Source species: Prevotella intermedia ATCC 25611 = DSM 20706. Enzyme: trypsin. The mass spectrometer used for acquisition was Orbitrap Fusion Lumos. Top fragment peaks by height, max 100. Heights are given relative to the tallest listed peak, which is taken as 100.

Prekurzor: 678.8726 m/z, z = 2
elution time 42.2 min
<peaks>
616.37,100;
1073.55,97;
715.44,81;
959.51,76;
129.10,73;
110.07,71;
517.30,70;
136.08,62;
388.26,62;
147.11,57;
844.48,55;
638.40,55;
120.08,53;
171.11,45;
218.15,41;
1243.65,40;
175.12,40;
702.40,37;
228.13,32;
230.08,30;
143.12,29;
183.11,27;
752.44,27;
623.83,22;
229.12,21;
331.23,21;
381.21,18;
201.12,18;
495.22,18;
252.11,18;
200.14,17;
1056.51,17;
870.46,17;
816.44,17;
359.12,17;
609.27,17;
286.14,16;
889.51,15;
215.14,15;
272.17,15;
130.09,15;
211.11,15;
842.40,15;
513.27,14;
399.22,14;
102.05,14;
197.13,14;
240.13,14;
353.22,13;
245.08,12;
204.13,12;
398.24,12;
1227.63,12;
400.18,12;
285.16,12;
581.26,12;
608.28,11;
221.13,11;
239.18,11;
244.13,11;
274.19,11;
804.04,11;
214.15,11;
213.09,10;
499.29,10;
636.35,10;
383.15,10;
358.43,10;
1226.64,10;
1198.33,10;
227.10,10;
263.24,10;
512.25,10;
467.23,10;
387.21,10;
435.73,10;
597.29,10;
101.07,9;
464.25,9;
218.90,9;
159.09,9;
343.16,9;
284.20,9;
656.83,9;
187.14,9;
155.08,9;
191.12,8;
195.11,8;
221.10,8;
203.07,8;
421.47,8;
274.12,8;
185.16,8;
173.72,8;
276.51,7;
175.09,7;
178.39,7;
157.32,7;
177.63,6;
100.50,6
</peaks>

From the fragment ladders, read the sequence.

The uncharged mass of the precursor at m/z 678.8726 (2+) is 1355.731 Da.

y series from the C-terminal end, starting value H2O + H+ (19.018):
y1 147.11: +128.09 = K
y2 218.15: +71.04 = A
y3 331.23: +113.08 = L/I
y4 388.26: +57.03 = G
y5 517.30: +129.04 = E
y6 616.37: +99.07 = V
y7 715.44: +99.07 = V
y8 844.48: +129.04 = E
y9 959.51: +115.03 = D
y10 1073.55: +114.04 = N
y12 1243.65: +170.10 = possibly A + V, or G + L/I (order not shown)
How far from the last y ion to MH+? 113.09 = L/I

b ions, from the N-terminus, starting at a proton (1.007):
b2 171.11: +170.10 = possibly A + V, or G + L/I (order not shown)
b3 284.20: +113.09 = L/I
b4 398.24: +114.04 = N
b5 513.27: +115.03 = D

b 171.11 plus y 1243.65 differs from the neutral mass plus two protons by 57.01 = G

LGLNDEVVEGLAK, calculated mass 1355.730 Da, is the peptide that was matched. The masses do not tell L from I, so that choice is not read from the ladders.

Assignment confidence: 99%
Fragment matches:
147.11  y1+
218.15  y2+
331.23  y3+
388.26  y4+
517.30  y5+
616.37  y6+
715.44  y7+
844.48  y8+
959.51  y9+
1073.55  y10+
1243.65  y12+
171.11  b2+
284.20  b3+
398.24  b4+
513.27  b5+
129.10  y1-H2O+
130.09  y1-NH3+
200.14  y2-H2O+
201.12  y2-NH3+
499.29  y5-H2O+
1056.51  y10-NH3+
381.21  b4-NH3+
143.12  a2+
211.11  int EV-H2O
228.13  int LN
229.12  int EV
230.08  int ND
245.08  int DE
285.16  int GLN
286.14  int VEG
343.16  int LND
359.12  int NDE
399.22  int VEGL
400.18  int GLND
102.05  Imm-E